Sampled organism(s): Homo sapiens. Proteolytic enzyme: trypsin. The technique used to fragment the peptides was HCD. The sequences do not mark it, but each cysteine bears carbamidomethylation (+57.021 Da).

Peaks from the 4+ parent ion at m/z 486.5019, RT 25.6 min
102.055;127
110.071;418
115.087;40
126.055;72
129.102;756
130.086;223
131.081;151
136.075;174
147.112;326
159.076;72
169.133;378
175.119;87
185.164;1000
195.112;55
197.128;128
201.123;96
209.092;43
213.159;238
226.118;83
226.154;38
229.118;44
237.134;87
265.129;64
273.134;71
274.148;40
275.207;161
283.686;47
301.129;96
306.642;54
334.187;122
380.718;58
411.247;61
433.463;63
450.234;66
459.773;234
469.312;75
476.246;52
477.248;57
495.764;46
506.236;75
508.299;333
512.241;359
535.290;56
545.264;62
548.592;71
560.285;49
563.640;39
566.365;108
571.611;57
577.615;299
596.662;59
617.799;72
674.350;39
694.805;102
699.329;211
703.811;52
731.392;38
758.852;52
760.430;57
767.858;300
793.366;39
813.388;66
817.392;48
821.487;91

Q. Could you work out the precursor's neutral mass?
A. The calculation (m/z − 1.00728) × 4 returns 1941.978 Da.

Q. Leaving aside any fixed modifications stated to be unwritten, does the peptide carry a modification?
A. No, there is none to report.

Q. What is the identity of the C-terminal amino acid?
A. It is lysine (K).

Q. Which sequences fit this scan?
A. LVPVHYDETEAEREKK (very strong)

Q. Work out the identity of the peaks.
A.
mz,ion
185.164,a2
129.102,y1-H2O
110.071,immonium H
169.133,internal-VP-CO
512.241,y12^3
147.112,y1
767.858,y12^2
577.615,y14^3
213.159,b2
130.086,y1-NH3
699.329,y11^2
136.075,immonium Y
275.207,y2
197.128,internal-VP
102.055,immonium E
334.187,internal-PVH
301.129,internal-HY
237.134,internal-VH
617.799,y10^2
273.134,internal-HY-CO
433.463,y14^4
545.264,y13^3
380.718,y6^2
760.430,y6
758.852,y12-H2O^2
560.285,y9^2
817.392,y13^2
495.764,y8^2